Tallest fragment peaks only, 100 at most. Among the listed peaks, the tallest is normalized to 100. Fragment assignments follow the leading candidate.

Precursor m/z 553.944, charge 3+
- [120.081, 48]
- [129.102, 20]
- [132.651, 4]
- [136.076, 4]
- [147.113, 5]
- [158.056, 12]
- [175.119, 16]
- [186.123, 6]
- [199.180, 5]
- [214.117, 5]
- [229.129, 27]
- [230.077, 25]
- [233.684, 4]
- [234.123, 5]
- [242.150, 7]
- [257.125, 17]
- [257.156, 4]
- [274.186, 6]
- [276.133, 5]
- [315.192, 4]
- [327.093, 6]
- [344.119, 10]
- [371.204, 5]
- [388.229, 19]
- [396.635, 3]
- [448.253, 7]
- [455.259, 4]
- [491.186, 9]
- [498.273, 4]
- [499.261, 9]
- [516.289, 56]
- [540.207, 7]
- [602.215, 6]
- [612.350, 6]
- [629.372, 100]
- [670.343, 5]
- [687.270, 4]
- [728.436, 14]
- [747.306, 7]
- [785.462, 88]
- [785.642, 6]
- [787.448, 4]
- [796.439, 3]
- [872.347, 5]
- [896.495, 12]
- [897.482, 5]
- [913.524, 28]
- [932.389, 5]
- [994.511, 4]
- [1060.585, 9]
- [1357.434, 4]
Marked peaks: 175.119 = y1; 274.186 = y2; 388.229 = y3; 516.289 = y4; 629.372 = y5; 315.192 = y5++; 728.436 = y6; 785.462 = y7; 913.524 = y8; 1060.585 = y9; 158.056 = b2; 257.125 = b3; 747.306 = b7; 932.389 = b9; 257.156 = y2-NH3; 371.204 = y3-NH3; 499.261 = y4-NH3; 612.350 = y5-NH3; 896.495 = y8-NH3; 229.129 = a3; 186.123 = internal VN-CO; 214.117 = internal VN; 230.077 = internal ND; 242.150 = internal LQ; 276.133 = internal FQ; 344.119 = internal NDN; 455.259 = internal VLQN; 491.186 = internal NDNF; 120.081 = Imm-F
Leading candidate: [Carbamyl]-GGVNDNFQGVLQNVR
Est. probability: 85%
Modified residues: carbamylation on the N-terminus; Formula: C69H110N24O24; Theoretical neutral mass: 1658.8125 Da; Matched intensity: 83%; Cleavages seen: 11 of 14; Protein: Thrombospondin-1 (THBS1, P07996); Protein positions: 202-216; Protein's organism: Homo sapiens; Measured neutral mass: 1658.810 Da; Stretches of unproven order: G1-G2, N4-N6

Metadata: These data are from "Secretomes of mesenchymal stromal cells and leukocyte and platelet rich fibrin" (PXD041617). Biological source: Homo sapiens. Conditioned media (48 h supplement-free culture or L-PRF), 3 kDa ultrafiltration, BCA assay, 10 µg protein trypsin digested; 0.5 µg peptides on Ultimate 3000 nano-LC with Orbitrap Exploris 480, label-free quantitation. Sample details: material: L-PRF conditioned medium; extract: conditioned medium, 3 kDa ultrafiltration. Digestion protease: trypsin. Spectra were acquired by HCD fragmentation.